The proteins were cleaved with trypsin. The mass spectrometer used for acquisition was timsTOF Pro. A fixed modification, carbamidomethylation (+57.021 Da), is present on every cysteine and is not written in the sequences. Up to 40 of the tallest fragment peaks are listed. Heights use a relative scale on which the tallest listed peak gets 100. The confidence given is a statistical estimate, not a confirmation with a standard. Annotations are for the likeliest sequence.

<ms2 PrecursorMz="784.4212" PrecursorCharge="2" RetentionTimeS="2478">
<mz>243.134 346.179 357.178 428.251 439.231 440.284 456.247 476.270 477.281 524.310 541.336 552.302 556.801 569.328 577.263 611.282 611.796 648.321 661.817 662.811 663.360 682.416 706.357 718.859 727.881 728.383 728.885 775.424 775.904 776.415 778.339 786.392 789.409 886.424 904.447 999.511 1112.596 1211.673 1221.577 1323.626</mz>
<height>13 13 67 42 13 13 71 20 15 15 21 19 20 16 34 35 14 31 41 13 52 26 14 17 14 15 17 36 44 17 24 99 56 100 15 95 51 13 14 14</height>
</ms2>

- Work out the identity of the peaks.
  - 243.134: b2
- 357.178: b3
- 428.251: a4
- 440.284: int NVLL
- 456.247: b4
- 476.270: y4
- 541.336: a5
- 552.302: b5-NH3
- 556.801: y10++
- 569.328: b5
- 648.321: y6
- 663.360: y12++
- 682.416: b6
- 727.881: y13++
- 728.383: y13++ isotope
- 728.885: y13++ 2nd isotope
- 775.424: precursor-H2O++
- 775.904: precursor-NH3++
- 886.424: y8
- 999.511: y9
- 1112.596: y10
- 1211.673: y11

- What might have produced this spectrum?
  LENVLLTHGDSIEK - confident, 99%

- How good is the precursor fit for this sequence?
  The calculated value is m/z 784.4199, and the resulting error is +1.6 ppm.